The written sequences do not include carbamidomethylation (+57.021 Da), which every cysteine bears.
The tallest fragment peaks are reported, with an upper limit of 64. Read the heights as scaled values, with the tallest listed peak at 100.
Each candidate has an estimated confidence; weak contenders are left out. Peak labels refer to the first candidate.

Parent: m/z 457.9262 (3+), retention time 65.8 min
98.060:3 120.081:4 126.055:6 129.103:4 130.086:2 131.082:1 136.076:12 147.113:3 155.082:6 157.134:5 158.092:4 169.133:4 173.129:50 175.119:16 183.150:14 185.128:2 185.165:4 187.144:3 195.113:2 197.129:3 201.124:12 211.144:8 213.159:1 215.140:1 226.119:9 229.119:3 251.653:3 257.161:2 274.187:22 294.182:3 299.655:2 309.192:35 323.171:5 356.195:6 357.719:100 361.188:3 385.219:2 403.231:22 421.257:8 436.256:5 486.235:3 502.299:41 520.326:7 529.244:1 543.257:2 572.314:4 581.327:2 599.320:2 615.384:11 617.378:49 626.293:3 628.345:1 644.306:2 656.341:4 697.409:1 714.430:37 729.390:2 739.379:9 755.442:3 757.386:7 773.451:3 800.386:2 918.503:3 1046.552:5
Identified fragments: y1 (175.119), y2 (274.187), y3 (403.231), y4 (502.299), y4^2 (251.653), y5 (615.384), y7 (773.451), b2 (211.144), b5 (436.256), b6 (599.320), b7 (656.341), b8 (757.386), y1-NH3 (158.092), y2-NH3 (257.161), y3-H2O (385.219), y7-H2O (755.442), y8-H2O (918.503), y11-H2O^2 (572.314), b8-H2O (739.379), a2 (183.150), a7 (628.345), a8 (729.390), internal PGA (226.119), internal PPGA (323.171), internal PPGAY (486.235), internal PPGAYG (543.257), immonium Y (136.076)
Proposed peptides:
  LPPGAYGTIVEVR, high, 99%
Mods: none | Backbone bonds with an ion: 9 of 12 | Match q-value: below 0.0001 | Protein: DNA-directed RNA polymerase subunit beta (rpoB, A1B015) | Location: 943-955 | Species: Paracoccus denitrificans
Another precursor seems to contribute: SLPPVVFR (2+, m/z 457.78): b2 (201.124), y3 (421.257), y4 (520.326), y5 (617.378), y6 (714.430)

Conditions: The sample was prepared from Paracoccus denitrificans PD1222. Sample details: strain: PD1222; material: cells; time: mid-exponential phase; extract: SDS lysate, tryptic peptides (SP3). The proteins underwent trypsin digestion. Mass spectrometer used: Q Exactive.